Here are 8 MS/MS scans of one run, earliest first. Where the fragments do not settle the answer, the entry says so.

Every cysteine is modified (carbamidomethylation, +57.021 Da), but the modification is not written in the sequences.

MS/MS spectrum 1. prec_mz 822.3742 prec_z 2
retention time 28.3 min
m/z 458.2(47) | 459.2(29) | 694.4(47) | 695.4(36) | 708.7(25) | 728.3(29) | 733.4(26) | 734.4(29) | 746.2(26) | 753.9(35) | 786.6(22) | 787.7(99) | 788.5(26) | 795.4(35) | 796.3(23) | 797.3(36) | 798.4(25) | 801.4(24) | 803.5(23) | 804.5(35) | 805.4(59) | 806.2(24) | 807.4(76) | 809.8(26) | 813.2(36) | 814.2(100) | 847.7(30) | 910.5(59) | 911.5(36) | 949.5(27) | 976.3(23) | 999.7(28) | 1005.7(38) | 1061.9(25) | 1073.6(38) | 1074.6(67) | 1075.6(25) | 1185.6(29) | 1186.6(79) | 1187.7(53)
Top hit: AQEYM[Oxidation]AMDSLEIAR
Estimated probability: 40%
Also possible: AQEYMAM[Oxidation]DSLEIAR 20%
The fragments leave the site open.
Fragment assignments for the first candidate: 1005.7 -> y9, 813.2 -> precursor-H2O 2+, 803.5 -> y7

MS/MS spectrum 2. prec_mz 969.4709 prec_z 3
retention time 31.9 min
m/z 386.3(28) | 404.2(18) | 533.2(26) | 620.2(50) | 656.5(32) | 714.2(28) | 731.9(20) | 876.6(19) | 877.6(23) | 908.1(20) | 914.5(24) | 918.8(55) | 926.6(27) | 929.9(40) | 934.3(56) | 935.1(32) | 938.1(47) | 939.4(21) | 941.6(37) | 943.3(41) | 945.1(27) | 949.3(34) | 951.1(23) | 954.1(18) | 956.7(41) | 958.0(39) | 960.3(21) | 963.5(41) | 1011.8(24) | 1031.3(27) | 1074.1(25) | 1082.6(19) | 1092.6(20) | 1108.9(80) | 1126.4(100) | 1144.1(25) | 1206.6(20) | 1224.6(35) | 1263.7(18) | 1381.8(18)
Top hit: IDGSVAISYSVSTSLYGGSVSNAASEEQK
Estimated probability: 90%
Mods: none | Cleavages seen: 12 of 28 | From protein: Acyl-CoA dehydrogenase (B2M23_07600, A0AAC9W273)
Fragment assignments: 1126.4 -> y22 2+, 1108.9 -> b23 2+, 620.2 -> y5, 963.5 -> y9, 656.5 -> b7, 386.3 -> y3-H2O, 714.2 -> y14 2+, 533.2 -> y4, 1144.1 -> b24 2+, 1092.6 -> b11, 731.9 -> b15-H2O 2+, 908.1 -> y18 2+, 1206.6 -> y12, 876.6 -> y8, 1082.6 -> y21 2+, 404.2 -> y3, 1263.7 -> y13

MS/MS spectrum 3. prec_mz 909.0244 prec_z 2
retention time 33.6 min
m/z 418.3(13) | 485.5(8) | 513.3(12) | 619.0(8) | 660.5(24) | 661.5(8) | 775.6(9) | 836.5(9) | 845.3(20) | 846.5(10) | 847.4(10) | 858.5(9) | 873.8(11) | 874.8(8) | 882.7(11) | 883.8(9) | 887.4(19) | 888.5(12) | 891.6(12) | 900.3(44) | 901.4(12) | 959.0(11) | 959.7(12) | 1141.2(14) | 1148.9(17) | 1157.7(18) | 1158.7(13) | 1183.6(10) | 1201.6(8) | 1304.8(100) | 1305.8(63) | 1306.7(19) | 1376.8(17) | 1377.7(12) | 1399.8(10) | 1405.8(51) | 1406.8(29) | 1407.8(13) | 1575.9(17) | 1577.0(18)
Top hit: KIGITPTFLADIELGTK
Estimated probability: 99%
Mods: none | Cleavages seen: 9 of 16
Fragment assignments: 1304.8 -> y12, 1305.8 -> y12 M+1, 1405.8 -> y13, 900.3 -> precursor-H2O 2+, 1406.8 -> y13 M+1, 660.5 -> y6, 845.3 -> y16 2+, 1577.0 -> y15 M+1, 1157.7 -> b11, 1575.9 -> y15, 1158.7 -> b11 M+1, 418.3 -> y4, 513.3 -> b5, 959.7 -> y9, 1399.8 -> b13, 846.5 -> y8, 775.6 -> y7, 858.5 -> b8, 661.5 -> y6 M+1, 485.5 -> a5

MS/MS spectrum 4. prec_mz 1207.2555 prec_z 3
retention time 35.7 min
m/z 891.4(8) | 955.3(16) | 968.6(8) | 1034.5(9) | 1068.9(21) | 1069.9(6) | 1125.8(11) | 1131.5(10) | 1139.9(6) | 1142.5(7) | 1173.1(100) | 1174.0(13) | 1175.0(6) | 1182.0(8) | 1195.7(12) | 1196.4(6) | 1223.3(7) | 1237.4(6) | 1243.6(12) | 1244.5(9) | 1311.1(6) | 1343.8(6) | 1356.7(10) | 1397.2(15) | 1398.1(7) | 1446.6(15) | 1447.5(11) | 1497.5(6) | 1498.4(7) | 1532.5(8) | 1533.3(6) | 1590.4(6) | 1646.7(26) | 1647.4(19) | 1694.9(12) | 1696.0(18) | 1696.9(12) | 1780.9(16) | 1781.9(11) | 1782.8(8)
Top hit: QTVGGNGDVTAEELLNLKPDLVITSSDEDAEAYR
Estimated probability: 90%
Mods: none | Cleavages seen: 13 of 33
Fragment assignments: 1173.1 -> y21-H2O 2+ or y21-NH3 2+, 1646.7 -> y31 2+, 1068.9 -> y19 2+, 1696.0 -> y32 2+, 955.3 -> y17 2+, 1780.9 -> y16, 1446.6 -> y26 2+, 1243.6 -> y11, 1694.9 -> b17-NH3, 1781.9 -> y16 M+1, 1356.7 -> y12, 1244.5 -> y11 M+1, 1182.0 -> y21 2+, 1532.5 -> y28 2+, 968.6 -> y8, 1142.5 -> y10, 1497.5 -> b29-H2O 2+, 1311.1 -> y23 2+, 1237.4 -> y22-H2O 2+

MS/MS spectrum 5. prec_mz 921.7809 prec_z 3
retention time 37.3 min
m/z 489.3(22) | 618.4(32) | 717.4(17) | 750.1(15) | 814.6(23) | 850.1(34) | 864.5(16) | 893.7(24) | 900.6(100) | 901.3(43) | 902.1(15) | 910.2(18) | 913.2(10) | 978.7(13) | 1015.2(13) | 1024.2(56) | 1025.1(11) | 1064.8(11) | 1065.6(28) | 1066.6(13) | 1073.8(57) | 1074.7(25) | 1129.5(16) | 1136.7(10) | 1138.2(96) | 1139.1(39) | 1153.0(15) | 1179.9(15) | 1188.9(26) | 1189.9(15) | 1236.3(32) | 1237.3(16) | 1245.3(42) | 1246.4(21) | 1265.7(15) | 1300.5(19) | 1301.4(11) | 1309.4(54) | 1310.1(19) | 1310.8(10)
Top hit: GMAWLDTGTHDSLIEASNFVETIQK
Estimated probability: 90%
Mods: none | Cleavages seen: 11 of 24 | From protein: Glucose-1-phosphate thymidylyltransferase (rfbA, A0AAC9QTH1)
Fragment assignments: 1138.2 -> b21 2+, 1073.8 -> b20 2+, 1024.2 -> b19 2+, 1309.4 -> b24 2+, 1245.3 -> b23 2+, 850.1 -> b16 2+, 1236.3 -> b23-H2O 2+, 618.4 -> y5, 1065.6 -> y9, 1188.9 -> b22 2+, 893.7 -> b17 2+, 814.6 -> b15 2+, 489.3 -> y4, 717.4 -> y6, 864.5 -> y7, 1265.7 -> y11, 750.1 -> b14 2+, 1015.2 -> b19-H2O 2+, 978.7 -> y8, 1066.6 -> y9 M+1, 1064.8 -> b20-H2O 2+, 1136.7 -> y10

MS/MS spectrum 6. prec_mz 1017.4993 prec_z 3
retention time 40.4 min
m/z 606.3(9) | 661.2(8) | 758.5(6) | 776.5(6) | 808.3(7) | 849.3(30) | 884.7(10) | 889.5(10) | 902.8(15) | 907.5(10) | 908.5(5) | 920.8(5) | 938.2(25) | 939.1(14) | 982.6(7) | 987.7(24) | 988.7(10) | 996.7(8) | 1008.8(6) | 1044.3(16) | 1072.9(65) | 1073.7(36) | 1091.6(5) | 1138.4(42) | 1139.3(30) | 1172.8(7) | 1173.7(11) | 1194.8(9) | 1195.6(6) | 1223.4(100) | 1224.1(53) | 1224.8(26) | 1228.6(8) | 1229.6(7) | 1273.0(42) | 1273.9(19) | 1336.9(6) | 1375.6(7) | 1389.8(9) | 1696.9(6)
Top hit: SGFSQVGLMGLVACQAAYAHGAEWLDALK
Estimated probability: 90%
Mods: only the fixed ones | Cleavages seen: 10 of 28 | From protein: cysteine-S-conjugate beta-lyase (B2M23_08260, A0AAC9W309)
Fragment assignments: 1223.4 -> y23 2+, 1072.9 -> y20 2+, 1138.4 -> y21 2+, 1273.0 -> y24 2+, 938.2 -> y17 2+, 987.7 -> y18 2+, 1044.3 -> y19 2+, 902.8 -> y16 2+, 889.5 -> b9-H2O, 907.5 -> b9, 1194.8 -> y22 2+, 606.3 -> b6, 1389.8 -> b14-H2O, 776.5 -> b8, 1336.9 -> y25 2+, 908.5 -> b9 M+1

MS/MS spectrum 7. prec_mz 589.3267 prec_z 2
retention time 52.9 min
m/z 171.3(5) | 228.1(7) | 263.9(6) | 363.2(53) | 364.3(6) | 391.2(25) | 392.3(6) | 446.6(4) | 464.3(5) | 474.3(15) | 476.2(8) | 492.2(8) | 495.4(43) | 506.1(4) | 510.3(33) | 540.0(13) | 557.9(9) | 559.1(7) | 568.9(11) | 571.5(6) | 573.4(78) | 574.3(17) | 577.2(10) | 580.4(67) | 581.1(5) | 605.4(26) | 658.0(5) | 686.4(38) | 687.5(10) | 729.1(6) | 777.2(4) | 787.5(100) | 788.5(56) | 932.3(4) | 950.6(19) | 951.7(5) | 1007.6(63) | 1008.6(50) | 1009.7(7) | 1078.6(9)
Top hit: VAGYTLPDLTK
Estimated probability: 99%
Mods: none | Cleavages seen: 7 of 10
Fragment assignments: 787.5 -> y7, 573.4 -> y5, 580.4 -> precursor-H2O 2+, 1007.6 -> y9, 788.5 -> y7 M+1, 363.2 -> a4, 1008.6 -> y9 M+1, 686.4 -> y6, 605.4 -> b6, 391.2 -> b4, 950.6 -> y8, 574.3 -> y5 M+1, 474.3 -> b5-H2O, 540.0 -> y10 2+, 687.5 -> y6 M+1, 1078.6 -> y10, 476.2 -> y4, 492.2 -> b5, 228.1 -> b3, 392.3 -> b4 M+1, 171.3 -> b2, 951.7 -> y8 M+1, 464.3 -> a5

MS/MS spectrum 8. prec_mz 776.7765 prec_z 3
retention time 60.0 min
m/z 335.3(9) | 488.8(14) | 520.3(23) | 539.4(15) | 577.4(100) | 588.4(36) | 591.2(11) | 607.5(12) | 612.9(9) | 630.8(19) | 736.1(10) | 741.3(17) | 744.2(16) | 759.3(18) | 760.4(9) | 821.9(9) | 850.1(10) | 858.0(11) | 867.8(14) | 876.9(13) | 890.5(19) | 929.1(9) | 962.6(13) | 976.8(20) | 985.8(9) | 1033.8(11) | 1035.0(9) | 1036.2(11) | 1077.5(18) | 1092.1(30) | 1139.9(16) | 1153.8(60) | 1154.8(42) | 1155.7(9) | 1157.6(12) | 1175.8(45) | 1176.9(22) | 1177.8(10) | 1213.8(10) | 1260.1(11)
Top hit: TAIGSFGGSLANVPVVDLGTIVIK
Estimated probability: 60%
Fragment assignments: 577.4 -> b6, 1153.8 -> y11, 1175.8 -> b13, 1154.8 -> y11 M+1, 588.4 -> b13 2+, 1176.9 -> b13 M+1, 976.8 -> b21-H2O 2+, 867.8 -> y18-H2O 2+, 876.9 -> y18 2+, 962.6 -> b11, 736.1 -> b16 2+, 850.1 -> b18 2+, 1035.0 -> b22 2+, 985.8 -> b21 2+, 929.1 -> b20 2+

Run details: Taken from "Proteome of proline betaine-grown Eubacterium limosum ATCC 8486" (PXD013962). The sample originates from Eubacterium limosum. The study asks which enzymes let the human gut acetogen Eubacterium limosum demethylate proline betaine to N-methyl proline. Cells grown on defined medium with proline betaine were profiled by proteomics, and the proteomes were compared with lactate-grown cells to find the proline betaine:tetrahydrofolate methyltransferase system. Anaerobic cultures harvested at OD600 0.45; cryogrinding, RIPA and urea/thiourea lysis, TCA precipitation, trypsin digestion; 2D LC (high-pH C18, 8 fractions, then low-pH C18) on Orbitrap Fusion with CID/ETD ion-trap MS2. Experimental condition: strain: ATCC 8486; material: cells; medium: defined medium with 50 mM proline betaine; treatment: growth substrate proline betaine. Proteolysis was carried out with trypsin. Data were collected on Orbitrap Fusion. MS2 resolution: low (0.5 m/z tolerance).